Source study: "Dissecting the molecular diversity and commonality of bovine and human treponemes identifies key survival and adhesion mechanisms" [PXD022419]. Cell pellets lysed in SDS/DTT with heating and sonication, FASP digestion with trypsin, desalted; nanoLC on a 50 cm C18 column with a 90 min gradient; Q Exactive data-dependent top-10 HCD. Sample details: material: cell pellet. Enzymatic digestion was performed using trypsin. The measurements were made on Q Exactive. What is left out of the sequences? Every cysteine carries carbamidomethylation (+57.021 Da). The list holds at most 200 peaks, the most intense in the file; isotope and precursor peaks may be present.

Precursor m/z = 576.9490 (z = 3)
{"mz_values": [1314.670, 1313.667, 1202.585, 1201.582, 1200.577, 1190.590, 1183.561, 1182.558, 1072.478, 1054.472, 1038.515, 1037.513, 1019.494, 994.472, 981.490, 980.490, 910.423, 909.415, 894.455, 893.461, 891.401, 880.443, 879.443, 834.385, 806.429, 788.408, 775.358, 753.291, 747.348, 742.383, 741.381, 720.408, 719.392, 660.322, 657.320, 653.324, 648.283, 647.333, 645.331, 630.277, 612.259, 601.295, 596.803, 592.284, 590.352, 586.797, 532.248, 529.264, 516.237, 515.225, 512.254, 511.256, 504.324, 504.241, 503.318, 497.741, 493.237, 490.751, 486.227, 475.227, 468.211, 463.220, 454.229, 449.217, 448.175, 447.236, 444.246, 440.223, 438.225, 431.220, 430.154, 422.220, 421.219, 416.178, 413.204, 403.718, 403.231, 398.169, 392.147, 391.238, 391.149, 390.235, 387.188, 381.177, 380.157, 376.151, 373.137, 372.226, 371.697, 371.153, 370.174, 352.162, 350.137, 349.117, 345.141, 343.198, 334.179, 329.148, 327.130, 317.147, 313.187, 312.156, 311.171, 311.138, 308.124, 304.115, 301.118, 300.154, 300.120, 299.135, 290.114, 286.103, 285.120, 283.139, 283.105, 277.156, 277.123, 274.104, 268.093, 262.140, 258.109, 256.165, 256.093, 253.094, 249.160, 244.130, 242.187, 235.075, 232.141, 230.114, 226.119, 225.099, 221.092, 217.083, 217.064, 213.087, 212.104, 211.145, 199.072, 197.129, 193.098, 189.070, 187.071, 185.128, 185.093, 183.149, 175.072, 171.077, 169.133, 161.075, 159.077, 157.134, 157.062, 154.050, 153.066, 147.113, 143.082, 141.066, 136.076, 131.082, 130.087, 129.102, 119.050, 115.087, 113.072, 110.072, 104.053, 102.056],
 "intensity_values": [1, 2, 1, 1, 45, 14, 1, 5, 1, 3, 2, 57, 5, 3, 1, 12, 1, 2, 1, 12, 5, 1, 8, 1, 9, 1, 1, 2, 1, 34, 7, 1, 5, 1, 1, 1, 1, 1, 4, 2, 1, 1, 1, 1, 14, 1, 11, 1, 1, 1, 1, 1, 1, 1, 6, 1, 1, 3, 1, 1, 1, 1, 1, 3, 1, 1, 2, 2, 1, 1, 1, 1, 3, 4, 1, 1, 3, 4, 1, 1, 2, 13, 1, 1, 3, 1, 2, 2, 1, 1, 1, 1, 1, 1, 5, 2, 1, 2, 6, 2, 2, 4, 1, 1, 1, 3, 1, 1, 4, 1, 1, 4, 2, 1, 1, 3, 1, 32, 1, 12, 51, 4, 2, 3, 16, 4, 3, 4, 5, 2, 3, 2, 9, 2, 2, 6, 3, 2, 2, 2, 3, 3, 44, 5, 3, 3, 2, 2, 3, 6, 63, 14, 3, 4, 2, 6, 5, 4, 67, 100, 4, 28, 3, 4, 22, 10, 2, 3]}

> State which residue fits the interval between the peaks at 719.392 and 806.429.
Spacing 87.037 -> serine (S), residue mass 87.032.

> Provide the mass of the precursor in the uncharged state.
Multiplying (m/z − 1.00728) by 3 gives a neutral mass of 1727.825 Da.

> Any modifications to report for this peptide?
No, there is none to report.

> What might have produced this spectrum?
SADAALYGSSSESLKDK (secure, 99%)

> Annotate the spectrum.
102.056: Imm-E, 115.087: int. AA-CO, 129.102: y1-H2O, 130.087: y1-NH3, 131.082: a2, 136.076: Imm-Y, 141.066: b2-H2O, 143.082: int. AA, 147.113: y1, 157.062: int. SS-H2O, 157.134: int. AL-CO, 159.077: b2, 175.072: int. SS, 185.128: int. AL, 187.071: int. AD, 193.098: int. YG-CO, 199.072: int. SE-H2O, 217.083: int. SE, 221.092: int. YG, 242.187: int. LK, 244.130: y2-H2O, 249.160: int. LY-CO, 256.093: b3-H2O, 256.165: int. AAL, 258.109: int. ADA, 262.140: y2, 274.104: b3, 277.156: int. LY, 286.103: int. SSE-H2O, 290.114: int. YGS-H2O, 304.115: int. SSE, 308.124: int. YGS, 317.147: a4, 327.130: b4-H2O, 329.148: int. ADAA, 334.179: int. LYG, 345.141: b4, 372.226: y3-H2O, 390.235: y3, 391.149: int. SSSE, 391.238: y3 13C, 398.169: b5-H2O, 403.718: y7++, 416.178: b5, 438.225: y8-H2O++, 444.246: int. SLKD, 447.236: y8++, 490.751: y9++, 503.318: y4, 504.324: y4 13C, 511.256: b6-H2O, 529.264: b6, 590.352: y5, 592.284: y11-NH3++, 719.392: y6, 806.429: y7, 893.461: y8, 980.490: y9, 981.490: y9 13C, 1019.494: y10-H2O, 1037.513: y10, 1038.515: y10 13C, 1182.558: y11-H2O, 1183.561: y11-H2O 13C, 1200.577: y11, 1201.582: y11 13C, 1202.585: y11 13C2, 1313.667: y12, 1314.670: y12 13C

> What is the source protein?
ABC transporter, substrate-binding protein, family 3 (FUT82_03680, A0A0B7GX12, Treponema phagedenis), residues 133 to 149.

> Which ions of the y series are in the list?
y1, y2, y3, y4, y5, y6, y7, y8, y9, y10, y11 and y12.

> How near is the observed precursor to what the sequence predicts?
The calculated m/z is 576.9477, so the error is +2.2 ppm.